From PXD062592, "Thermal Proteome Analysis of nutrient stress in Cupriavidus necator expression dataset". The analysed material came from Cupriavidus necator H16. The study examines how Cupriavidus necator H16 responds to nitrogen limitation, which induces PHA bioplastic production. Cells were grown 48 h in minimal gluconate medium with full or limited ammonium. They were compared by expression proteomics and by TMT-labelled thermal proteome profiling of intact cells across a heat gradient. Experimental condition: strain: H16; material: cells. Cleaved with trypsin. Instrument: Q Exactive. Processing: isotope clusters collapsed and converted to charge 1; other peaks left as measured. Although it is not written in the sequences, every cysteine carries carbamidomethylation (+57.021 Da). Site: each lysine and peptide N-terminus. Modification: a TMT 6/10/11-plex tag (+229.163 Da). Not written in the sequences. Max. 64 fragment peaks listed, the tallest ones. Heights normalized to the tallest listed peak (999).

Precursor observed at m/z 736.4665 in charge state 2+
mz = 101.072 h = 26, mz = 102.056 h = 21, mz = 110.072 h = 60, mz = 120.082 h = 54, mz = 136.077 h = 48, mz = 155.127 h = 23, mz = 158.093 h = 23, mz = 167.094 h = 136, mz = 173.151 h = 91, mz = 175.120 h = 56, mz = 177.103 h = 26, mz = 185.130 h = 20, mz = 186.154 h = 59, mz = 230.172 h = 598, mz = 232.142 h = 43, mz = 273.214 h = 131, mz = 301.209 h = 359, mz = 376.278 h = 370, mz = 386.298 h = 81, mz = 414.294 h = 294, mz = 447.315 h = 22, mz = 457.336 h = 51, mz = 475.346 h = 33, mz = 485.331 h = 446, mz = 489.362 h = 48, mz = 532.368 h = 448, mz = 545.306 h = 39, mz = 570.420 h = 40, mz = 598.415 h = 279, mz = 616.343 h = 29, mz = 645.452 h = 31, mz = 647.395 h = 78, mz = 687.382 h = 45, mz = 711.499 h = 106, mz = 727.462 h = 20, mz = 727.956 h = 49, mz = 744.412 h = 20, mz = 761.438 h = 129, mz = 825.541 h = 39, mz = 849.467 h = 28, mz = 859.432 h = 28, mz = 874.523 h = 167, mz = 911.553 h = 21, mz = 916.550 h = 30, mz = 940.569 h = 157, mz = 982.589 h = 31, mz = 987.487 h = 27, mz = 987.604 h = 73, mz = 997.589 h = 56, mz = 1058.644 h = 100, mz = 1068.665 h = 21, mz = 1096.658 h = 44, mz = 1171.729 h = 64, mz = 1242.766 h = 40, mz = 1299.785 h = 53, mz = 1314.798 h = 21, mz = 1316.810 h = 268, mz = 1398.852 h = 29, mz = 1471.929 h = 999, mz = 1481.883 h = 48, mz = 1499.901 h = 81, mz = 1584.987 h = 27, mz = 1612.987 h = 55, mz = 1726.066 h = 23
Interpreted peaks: p = 1471.929, cleaved tag = 230.172, y3 = 532.368, b3 = 485.331, y1 = 376.278, b1 = 301.209, b2 = 414.294, b4 = 598.415, y6 = 874.523, b7 = 940.569, a1 = 273.214, y5 = 761.438, b5 = 711.499, y8 = 1058.644, a2 = 386.298, y4 = 647.395, y7 = 987.604, y9 = 1171.729, b8 = 997.589, a3 = 457.336, p-17^2 = 727.956, b9 = 1096.658, a4 = 570.420, b6 = 825.541, y2 = 475.346, a9 = 1068.665, p-18^2 = 727.462, y5-17 = 744.412, int LA = 185.130
Call: ALAILNDGVK
Confidence in the match: 0.99
PTMs: only the fixed ones
Elemental formula: C61[13C]8H120N14[15N]2O18
Theoretical neutral mass: 1470.9176 Da
Error: +0.6 ppm
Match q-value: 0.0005
Taxon: Cupriavidus necator
Precursor neutral mass: 1470.918 Da
Order taken from the database: none